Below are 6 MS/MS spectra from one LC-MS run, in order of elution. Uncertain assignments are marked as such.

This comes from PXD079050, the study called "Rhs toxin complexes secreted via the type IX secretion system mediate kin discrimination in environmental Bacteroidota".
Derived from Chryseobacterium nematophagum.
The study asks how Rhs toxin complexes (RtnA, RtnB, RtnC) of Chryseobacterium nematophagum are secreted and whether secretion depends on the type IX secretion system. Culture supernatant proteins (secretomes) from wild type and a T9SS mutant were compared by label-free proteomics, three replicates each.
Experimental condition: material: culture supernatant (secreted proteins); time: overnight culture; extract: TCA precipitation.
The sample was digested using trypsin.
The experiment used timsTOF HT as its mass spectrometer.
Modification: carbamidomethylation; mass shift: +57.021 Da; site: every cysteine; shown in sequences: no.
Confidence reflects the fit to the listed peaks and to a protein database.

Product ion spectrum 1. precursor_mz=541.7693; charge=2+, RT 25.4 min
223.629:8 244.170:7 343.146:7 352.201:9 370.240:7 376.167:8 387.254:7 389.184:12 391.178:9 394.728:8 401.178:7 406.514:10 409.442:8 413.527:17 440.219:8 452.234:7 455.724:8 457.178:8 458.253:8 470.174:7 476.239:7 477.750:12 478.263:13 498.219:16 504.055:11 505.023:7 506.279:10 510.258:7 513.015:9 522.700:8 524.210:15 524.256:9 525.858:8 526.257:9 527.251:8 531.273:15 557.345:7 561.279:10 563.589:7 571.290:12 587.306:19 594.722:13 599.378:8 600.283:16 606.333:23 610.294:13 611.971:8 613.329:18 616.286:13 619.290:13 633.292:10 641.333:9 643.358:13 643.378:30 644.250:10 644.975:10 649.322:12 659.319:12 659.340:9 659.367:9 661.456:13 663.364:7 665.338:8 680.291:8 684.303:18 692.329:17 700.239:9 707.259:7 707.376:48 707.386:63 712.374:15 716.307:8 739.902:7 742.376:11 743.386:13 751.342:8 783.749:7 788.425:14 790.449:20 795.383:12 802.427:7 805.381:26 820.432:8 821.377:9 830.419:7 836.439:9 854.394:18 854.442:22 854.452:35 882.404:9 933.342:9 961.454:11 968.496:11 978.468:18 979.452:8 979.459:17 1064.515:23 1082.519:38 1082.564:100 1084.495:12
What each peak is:
707.376  y(6)+
643.378  y(6)-CH4SO+
606.333  y(5)+
854.442  y(7)+
790.449  y(7)-CH4SO+
478.263  y(4)+
968.496  y(8)+
836.439  y(7)-H2O+
376.167  b(3)+
476.239  y(8)-NH3++
Sequence: NNFTQM(ox)IAK
Chance of being right: 90%
Other possibilities: -

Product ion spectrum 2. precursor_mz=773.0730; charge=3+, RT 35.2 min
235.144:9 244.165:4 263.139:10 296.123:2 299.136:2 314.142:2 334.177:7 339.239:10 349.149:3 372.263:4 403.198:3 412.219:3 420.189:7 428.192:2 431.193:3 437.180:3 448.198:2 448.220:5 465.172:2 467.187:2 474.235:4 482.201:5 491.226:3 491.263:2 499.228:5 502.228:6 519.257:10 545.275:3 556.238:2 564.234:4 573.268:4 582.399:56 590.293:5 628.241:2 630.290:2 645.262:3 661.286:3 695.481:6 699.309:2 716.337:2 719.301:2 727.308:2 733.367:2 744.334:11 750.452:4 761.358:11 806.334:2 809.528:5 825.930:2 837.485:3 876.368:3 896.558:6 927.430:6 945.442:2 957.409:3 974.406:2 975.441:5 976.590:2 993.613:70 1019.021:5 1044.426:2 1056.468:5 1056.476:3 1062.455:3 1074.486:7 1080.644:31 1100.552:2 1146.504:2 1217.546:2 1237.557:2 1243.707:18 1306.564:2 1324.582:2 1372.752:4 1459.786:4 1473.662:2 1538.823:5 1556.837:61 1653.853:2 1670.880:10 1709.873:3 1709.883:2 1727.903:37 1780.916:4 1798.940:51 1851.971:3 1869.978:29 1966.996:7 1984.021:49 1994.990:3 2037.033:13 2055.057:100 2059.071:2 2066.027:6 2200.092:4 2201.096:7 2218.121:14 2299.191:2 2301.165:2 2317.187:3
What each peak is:
2055.057  y(20)+
993.613  y(9)+
1556.837  y(14)+
582.399  y(5)+
1798.940  y(17)+
1984.021  y(19)+
1727.903  y(16)+
1080.644  y(10)+
1869.978  y(18)+
1243.707  y(11)+
2218.121  y(21)+
2037.033  y(20)-H2O+
761.358  b(8)+
744.334  b(8)-NH3+
339.239  int(PLK)
1670.880  y(15)+
263.139  b(2)+
519.257  b(5)+
235.144  a(2)+
1966.996  y(19)-NH3+
2201.096  y(21)-NH3+
334.177  b(3)+
420.189  int(YANA)
1074.486  b(11)+
502.228  b(5)-NH3+
896.558  y(8)+
927.430  b(10)-H2O+
695.481  y(6)+
1019.021  y(20)-H2O++
1538.823  y(14)-H2O+
809.528  y(7)+
448.220  b(4)+
590.293  b(6)+
372.263  y(3)+
1372.752  y(12)+
1780.916  y(17)-H2O+
573.268  b(6)-NH3+
1459.786  y(13)+
564.234  int(PSEYS)
2200.092  y(21)-H2O+
244.165  y(2)+
661.286  int(PSEYSP)
349.149  int(YAN)
2317.187  parent+
412.219  int(PSNI)
431.193  b(4)-NH3+
1851.971  y(18)-H2O+
1056.476  b(11)-H2O+
976.590  y(9)-NH3+
491.263  a(5)+
1237.557  b(12)+
630.290  b(7)-NH3+
1709.883  y(16)-H2O+
1653.853  y(15)-NH3+
733.367  a(8)+
945.442  b(10)+
1306.564  b(13)-H2O+
299.136  int(NPS)
1100.552  y(21)-H2O++
1324.582  b(13)+
Sequence: VYANAAGNPSEYSPSNIPLKPK
Chance of being right: 99%
Other possibilities: -

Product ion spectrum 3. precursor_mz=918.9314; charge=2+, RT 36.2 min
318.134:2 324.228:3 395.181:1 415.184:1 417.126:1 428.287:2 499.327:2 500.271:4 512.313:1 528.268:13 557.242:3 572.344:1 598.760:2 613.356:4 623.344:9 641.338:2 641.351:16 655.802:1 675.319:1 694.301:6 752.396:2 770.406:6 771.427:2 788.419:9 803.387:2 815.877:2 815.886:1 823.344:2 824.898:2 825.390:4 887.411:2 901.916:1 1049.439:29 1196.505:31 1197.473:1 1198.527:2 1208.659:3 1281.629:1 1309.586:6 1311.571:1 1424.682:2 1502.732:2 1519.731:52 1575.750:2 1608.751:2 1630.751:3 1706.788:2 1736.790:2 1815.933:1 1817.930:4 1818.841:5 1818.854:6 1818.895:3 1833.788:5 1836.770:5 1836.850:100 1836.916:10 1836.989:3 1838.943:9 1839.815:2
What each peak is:
1836.850  parent+
1519.731  y(12)+
1196.505  y(9)+
1049.439  y(8)+
641.351  b(6)+
528.268  b(5)+
788.419  b(7)+
623.344  b(6)-H2O+
1309.586  y(10)+
770.406  b(7)-H2O+
694.301  y(5)+
613.356  a(6)+
500.271  a(5)+
557.242  y(4)+
1630.751  y(13)-H2O+
324.228  int(PLI)
318.134  b(3)+
823.344  y(6)+
824.898  y(13)++
598.760  y(9)++
815.886  y(13)-H2O++
415.184  b(4)+
Sequence: TSEPLIFPEEHYCSK
Chance of being right: 99%
Other possibilities: -

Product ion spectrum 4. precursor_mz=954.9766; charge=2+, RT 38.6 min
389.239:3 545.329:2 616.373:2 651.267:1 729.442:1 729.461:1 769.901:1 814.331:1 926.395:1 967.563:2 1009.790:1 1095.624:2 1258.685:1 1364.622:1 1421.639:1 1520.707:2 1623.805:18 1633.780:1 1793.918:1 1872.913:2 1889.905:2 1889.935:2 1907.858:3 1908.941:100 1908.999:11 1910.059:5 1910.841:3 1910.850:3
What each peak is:
1908.941  parent+
1623.805  y(14)+
389.239  y(3)+
967.563  y(9)+
545.329  y(5)+
1095.624  y(10)+
616.373  y(6)+
1520.707  b(14)+
651.267  b(6)+
1421.639  b(13)+
1793.918  y(16)+
1364.622  b(12)+
1258.685  y(11)+
729.442  y(7)+
1633.780  b(15)+
814.331  b(7)+
Sequence: DAVSYDYQTHLAGVIEK
Chance of being right: 50%
Other possibilities: DAVSYDYQTHLAGVLEK (confidence 50%)
The I/L forms fit the peaks equally well.

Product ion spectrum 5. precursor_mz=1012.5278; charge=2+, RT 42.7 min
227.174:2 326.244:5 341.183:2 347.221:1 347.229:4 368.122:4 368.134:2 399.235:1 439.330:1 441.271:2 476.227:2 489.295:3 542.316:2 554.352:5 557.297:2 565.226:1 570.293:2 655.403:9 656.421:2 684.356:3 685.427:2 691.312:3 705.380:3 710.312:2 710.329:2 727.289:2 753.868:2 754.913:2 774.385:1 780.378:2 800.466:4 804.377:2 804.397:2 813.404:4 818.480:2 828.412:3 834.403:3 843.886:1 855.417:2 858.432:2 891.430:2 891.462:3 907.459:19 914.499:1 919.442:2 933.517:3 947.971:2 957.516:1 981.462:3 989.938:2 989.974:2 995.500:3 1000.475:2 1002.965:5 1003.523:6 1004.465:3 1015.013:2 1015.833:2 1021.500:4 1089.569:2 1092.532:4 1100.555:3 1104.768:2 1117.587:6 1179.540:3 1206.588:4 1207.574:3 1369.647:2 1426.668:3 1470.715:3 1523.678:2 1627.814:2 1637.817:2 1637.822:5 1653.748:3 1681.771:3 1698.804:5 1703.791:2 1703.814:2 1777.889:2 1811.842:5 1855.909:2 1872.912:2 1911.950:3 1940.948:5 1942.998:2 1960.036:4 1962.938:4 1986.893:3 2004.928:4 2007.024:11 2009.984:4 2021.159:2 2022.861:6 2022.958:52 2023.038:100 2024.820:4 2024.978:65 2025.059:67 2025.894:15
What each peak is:
907.459  y(9)+
655.403  b(6)+
1003.523  parent-H2O++
1117.587  b(10)+
326.244  b(3)+
554.352  b(5)+
1698.804  y(16)+
1021.500  y(10)+
1092.532  y(11)+
1206.588  y(12)+
347.229  y(3)+
800.466  b(7)-H2O+
1681.771  y(16)-NH3+
1004.465  y(10)-NH3+
489.295  y(5)+
1100.555  b(10)-NH3+
1470.715  y(14)+
227.174  b(2)+
1369.647  y(13)+
818.480  b(7)+
439.330  b(4)+
914.499  b(8)-H2O+
Sequence: ILVLDTYNANPSSM(ox)AASLK
Chance of being right: 99%
Other possibilities: -

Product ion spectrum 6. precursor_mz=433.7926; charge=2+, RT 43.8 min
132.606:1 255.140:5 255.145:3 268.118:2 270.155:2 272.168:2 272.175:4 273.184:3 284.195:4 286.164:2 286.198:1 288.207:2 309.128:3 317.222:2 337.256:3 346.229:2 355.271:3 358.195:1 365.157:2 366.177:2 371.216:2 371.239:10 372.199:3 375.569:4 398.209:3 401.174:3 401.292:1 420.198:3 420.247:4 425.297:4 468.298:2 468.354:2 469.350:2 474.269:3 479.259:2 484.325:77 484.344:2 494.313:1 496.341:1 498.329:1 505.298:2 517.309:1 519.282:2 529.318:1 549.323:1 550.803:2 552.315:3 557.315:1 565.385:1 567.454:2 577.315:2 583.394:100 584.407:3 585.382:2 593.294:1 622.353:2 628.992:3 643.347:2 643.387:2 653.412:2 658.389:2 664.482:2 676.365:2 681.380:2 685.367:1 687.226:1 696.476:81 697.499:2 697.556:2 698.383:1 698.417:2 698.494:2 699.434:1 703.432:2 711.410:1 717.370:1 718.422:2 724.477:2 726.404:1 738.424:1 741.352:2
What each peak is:
583.394  y(5)+
696.476  y(6)+
484.325  y(4)+
371.239  y(3)+
272.175  y(2)+
284.195  b(3)+
255.145  y(2)-NH3+
468.354  a(5)+
496.341  b(5)+
Sequence: GILVLVPR
Chance of being right: 90%
Other possibilities: -